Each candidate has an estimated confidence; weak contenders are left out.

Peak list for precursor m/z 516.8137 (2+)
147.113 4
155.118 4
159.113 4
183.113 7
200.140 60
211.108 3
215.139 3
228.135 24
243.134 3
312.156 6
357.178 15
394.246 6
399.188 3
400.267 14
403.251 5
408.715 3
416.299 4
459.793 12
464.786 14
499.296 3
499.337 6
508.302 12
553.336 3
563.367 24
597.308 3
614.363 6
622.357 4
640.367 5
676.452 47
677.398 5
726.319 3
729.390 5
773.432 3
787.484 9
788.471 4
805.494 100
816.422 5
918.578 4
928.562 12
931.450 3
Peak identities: 147.113 (y1 +K); 416.299 (y3 +RL); 563.367 (y4 +F); 676.452 (y5 +I); 805.494 (y6 +E); 403.251 (y6^2); 918.578 (y7 +L); 459.793 (y7^2); 228.135 (b2 +NL); 357.178 (b3 +E); 773.432 (b6 +IFR); 787.484 (y6-H2O); 788.471 (y6-NH3); 394.246 (y6-H2O^2); 211.108 (b2-NH3); 200.140 (a2); 508.302 (precursor-NH3^2); 215.139 (internal-LE-CO); 243.134 (internal-LE)
Peptide: NLEIFRLK
How sure: 99%
Mods: none
Molecular formula: C48H81N13O12
Precursor mass error: +0.1 ppm
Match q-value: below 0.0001
Measured neutral mass: 1031.613 Da
Stretches of unproven order: none

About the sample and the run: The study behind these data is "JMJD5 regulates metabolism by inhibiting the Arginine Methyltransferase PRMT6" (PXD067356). The study covers Homo sapiens and Mus musculus. Recorded for this sample: genotype: JMJD5 catalytically dead mutant. Digestion enzyme: trypsin. The measurements used Orbitrap Fusion Lumos as the mass spectrometer and HCD for fragmentation.